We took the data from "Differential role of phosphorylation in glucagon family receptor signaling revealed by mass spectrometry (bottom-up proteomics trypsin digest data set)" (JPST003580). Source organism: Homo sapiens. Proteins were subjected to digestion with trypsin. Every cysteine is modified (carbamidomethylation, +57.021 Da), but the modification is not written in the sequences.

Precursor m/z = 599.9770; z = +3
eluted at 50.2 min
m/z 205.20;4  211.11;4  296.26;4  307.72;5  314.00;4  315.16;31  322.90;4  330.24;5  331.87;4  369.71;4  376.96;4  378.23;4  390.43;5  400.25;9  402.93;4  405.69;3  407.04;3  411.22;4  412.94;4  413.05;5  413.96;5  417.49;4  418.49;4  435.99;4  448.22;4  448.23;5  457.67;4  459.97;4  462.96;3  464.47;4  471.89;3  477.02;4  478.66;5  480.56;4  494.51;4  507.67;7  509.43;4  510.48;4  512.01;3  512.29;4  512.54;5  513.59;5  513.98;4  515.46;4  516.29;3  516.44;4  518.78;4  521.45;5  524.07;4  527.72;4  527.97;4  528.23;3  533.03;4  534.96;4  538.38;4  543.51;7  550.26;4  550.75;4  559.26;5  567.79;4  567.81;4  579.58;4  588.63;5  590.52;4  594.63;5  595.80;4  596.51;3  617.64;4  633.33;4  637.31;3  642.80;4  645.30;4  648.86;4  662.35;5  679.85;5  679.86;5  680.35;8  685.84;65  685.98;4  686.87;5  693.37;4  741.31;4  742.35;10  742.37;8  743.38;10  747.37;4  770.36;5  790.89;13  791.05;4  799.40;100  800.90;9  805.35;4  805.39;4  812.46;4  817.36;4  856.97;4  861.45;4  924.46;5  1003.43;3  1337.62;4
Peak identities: [(448.22, "y3 +WDK"), (662.35, "y5 +TL"), (559.26, "y9^2"), (637.31, "y10^2 +R"), (685.84, "y11^2 +P"), (742.37, "y12^2 +L"), (799.40, "y13^2 +N"), (315.16, "b3 +SIN"), (1003.43, "y8-NH3"), (550.26, "y9-H2O^2"), (550.75, "y9-NH3^2"), (790.89, "y13-NH3^2"), (411.22, "b4-NH3")]
Matches:
1. SINLPRPDNETLWDK (99%)
Modified residues: none | Elemental formula: C79H124N22O26 | Calculated monoisotopic mass: 1796.9057 Da | Precursor error: +1.9 ppm | Backbone bonds with an ion: 7 of 14 | Organism: Homo sapiens | Observed mass: 1796.909 Da